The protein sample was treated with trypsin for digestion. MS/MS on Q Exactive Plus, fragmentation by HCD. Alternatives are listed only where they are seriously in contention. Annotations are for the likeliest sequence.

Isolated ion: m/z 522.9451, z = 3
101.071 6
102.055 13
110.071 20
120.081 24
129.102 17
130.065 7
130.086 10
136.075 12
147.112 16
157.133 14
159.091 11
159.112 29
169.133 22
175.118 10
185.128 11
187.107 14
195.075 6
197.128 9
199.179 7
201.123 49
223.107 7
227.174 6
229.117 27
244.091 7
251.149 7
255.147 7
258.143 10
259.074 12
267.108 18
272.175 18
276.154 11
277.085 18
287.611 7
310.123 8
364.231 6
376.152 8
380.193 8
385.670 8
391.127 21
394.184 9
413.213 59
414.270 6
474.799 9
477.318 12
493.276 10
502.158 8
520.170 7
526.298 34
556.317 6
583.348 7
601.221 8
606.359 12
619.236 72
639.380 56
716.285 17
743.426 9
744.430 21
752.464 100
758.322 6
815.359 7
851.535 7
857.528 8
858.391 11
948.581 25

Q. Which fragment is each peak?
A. 147.112: y1; 276.154: y2; 413.213: y3; 526.298: y4; 639.380: y5; 752.464: y6; 851.535: y7; 948.581: y8; 474.799: y8 2+; 229.117: b2; 376.152: b3; 619.236: b5; 716.285: b6; 815.359: b7; 129.102: y1-H2O; 130.086: y1-NH3; 258.143: y2-H2O; 601.221: b5-H2O; 201.123: a2; 169.133: internal PV-CO; 197.128: internal PV; 199.179: internal IL-CO; 227.174: internal IL; 244.091: internal EN; 251.149: internal IH; 259.074: internal EM[+15.9949]-H2O; 267.108: internal HE; 277.085: internal EM[+15.9949]; 364.231: internal LIH; 380.193: internal IHE; 391.127: internal M[+15.9949]EN; 477.318: internal ILIH; 493.276: internal LIHE; 520.170: internal EM[+15.9949]EN; 102.055: imm. E; 110.071: imm. H

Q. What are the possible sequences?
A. VEM[+15.9949]ENPVILIHEK (prob. 99%)

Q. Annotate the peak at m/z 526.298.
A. The peak at m/z 526.298 is y4: the last 4 residues (IHEK), charge 1+.

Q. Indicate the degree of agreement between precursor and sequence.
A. The deviation from the calculated m/z of 522.9447 is +0.7 ppm.